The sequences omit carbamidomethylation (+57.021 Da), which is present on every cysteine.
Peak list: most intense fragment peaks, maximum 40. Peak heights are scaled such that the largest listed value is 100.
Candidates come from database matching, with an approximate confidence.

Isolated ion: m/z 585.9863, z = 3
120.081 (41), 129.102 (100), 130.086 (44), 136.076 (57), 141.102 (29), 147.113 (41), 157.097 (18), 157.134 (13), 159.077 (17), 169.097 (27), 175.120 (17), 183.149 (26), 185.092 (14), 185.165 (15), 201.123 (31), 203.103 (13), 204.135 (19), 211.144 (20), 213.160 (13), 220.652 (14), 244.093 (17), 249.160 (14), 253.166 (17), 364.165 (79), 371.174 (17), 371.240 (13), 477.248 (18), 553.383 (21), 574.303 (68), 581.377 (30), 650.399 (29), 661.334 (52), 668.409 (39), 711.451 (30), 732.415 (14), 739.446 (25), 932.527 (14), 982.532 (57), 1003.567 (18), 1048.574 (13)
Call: IRTPLSAQDISPLCGK (prob. 0.99)
Modifications: only the fixed ones
Monoisotopic mass: 1754.9349 Da
Mass error: +1.2 ppm
Intensity explained: 73%
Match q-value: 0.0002
Taxon: Treponema denticola
Neutral mass: 1754.937 Da
Order taken from the database: I1-T3, P4-L5, Q8-D9
Annotated peaks: 129.102 y1-H2O, 130.086 y1-NH3, 147.113 y1, 157.097 internal SP-CO, 159.077 internal SA, 183.149 internal PL-CO, 185.092 internal SP, 201.123 internal LS, 204.135 y2, 211.144 internal PL, 244.093 internal QD, 253.166 b2-NH3, 364.165 y3, 371.174 internal PLC, 371.240 b3, 477.248 y4, 553.383 a5, 574.303 y5, 581.377 b5, 650.399 b6-H2O, 661.334 y6, 668.409 b6, 711.451 a7, 739.446 b7, 982.532 b9

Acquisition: The sample material stems from Treponema denticola ATCC 35405. The sample: strain: ATCC 35405. Digested with trypsin. Spectra from Q Exactive.